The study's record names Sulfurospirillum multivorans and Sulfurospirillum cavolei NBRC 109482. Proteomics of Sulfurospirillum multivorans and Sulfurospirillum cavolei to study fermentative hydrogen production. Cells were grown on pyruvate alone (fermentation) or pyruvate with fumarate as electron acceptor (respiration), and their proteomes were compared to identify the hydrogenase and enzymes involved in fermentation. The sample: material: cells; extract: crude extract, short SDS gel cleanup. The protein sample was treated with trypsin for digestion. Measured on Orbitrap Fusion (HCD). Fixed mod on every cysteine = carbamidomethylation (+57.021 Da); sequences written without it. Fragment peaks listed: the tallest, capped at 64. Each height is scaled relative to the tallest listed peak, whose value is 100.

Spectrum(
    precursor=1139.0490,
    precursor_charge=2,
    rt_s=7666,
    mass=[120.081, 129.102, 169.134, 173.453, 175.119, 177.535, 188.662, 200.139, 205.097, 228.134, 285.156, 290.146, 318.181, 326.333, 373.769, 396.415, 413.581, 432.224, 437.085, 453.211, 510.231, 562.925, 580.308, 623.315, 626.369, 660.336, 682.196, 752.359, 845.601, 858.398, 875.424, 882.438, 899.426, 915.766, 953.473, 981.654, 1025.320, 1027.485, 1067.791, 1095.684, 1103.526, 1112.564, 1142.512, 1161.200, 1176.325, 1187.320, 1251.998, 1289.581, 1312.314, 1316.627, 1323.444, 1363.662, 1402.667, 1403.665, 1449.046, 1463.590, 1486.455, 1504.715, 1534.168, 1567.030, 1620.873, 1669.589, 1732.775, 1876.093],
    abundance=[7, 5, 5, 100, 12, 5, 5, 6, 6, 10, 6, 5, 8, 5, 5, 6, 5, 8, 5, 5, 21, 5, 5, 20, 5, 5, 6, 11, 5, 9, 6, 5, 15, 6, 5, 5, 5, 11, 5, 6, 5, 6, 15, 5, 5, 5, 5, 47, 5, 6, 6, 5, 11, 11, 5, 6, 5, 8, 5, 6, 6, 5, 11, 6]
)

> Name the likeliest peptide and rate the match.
{"FGINLDNTIFDQFELGYDR": "very high"}

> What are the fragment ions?
immonium F 120.081; y1 175.119; b2 205.097; internal GIN 285.156; y2 290.146; b3 318.181; b4 432.224; y3 453.211; y4 510.231; y5 623.315; b6 660.336; y6 752.359; b8-NH3 858.398; b8 875.424; y7 899.426; y8 1027.485; y9 1142.512; y10 1289.581; y11 1402.667; y11 iso1 1403.665; y14 1732.775

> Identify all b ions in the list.
b2, b3, b4, b6 and b8.

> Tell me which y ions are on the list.
y1, y2, y3, y4, y5, y6, y7, y8, y9, y10, y11 and y14.